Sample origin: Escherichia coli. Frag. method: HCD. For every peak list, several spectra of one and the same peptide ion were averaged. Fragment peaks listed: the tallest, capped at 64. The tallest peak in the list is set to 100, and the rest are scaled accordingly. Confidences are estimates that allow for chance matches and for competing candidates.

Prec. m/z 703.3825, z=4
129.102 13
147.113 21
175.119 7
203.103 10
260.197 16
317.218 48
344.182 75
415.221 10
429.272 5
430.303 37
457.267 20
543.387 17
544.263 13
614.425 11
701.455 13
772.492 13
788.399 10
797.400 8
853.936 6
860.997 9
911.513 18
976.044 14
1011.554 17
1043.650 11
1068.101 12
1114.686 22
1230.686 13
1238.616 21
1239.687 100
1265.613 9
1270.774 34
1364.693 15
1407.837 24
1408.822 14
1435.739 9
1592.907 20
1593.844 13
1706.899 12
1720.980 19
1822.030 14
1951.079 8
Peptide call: M[+15.9949]GKTEIIAETGAGQHGVASALASALLGLK - 0.99
PTMs: oxidation on M1
Molecular formula: C121H208N34O40S
Calculated monoisotopic mass: 2809.5008 Da
Explained intensity: 82%
Backbone bonds with an ion: 19 of 28
Species: Escherichia coli
Peaks accounted for: y1-H2O 129.102 | y1 147.113 | y2 260.197 | y3 317.218 | internal-TEI 344.182 | internal-IAET 415.221 | y4 430.303 | internal-TEII 457.267 | y5 543.387 | y6 614.425 | y7 701.455 | y8 772.492 | y19^2 860.997 | y20^2 911.513 | y21^2 976.044 | y22^2 1011.554 | y11 1043.650 | y23^2 1068.101 | y12 1114.686 | y26-H2O^2 1230.686 | y26^2 1239.687 | y14 1270.774 | y15 1407.837 | y15+i 1408.822 | y17 1592.907 | y19 1720.980 | y20 1822.030 | y21 1951.079